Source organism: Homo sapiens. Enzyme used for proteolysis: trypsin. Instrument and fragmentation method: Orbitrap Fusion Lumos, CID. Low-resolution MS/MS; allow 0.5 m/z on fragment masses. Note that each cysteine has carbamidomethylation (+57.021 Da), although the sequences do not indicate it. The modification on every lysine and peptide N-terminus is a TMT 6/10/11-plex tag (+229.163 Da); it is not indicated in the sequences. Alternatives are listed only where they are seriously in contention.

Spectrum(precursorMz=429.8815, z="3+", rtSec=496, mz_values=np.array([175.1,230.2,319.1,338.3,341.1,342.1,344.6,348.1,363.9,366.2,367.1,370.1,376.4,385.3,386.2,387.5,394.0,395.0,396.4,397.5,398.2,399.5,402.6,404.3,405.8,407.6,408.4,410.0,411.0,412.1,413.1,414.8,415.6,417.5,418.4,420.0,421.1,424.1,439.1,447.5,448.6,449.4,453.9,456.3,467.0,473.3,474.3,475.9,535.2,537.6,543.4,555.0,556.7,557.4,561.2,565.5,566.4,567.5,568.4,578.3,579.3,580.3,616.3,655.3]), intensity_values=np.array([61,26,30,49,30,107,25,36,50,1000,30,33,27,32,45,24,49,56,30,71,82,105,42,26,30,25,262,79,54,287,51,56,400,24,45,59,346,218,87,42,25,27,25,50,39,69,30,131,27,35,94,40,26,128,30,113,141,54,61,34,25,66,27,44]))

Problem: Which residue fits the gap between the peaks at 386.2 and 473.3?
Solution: Subtraction gives 87.1, which matches the residue mass of serine (S) (87.0).

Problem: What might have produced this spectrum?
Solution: RSCSETYR (confidence 0.99)

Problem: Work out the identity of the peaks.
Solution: 408.4 (y6²⁺), 424.1 (p-H2O³⁺), 475.9 (b6²⁺), 557.4 (b7²⁺), 439.1 (y3), 473.3 (b2), 175.1 (y1), 386.2 (b1), 655.3 (y5), 474.3 (b2 iso1)

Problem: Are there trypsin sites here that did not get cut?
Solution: 1 skipped, after R1.

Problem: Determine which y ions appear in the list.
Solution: y1, y3, y5 and y6.

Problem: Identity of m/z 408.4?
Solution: m/z 408.4 represents y6²⁺, namely the last 6 residues (CSETYR), charge 2+.

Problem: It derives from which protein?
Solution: Signal-induced proliferation-associated 1-like protein 1 (SIPA1L1, O43166), residues 1035 to 1042.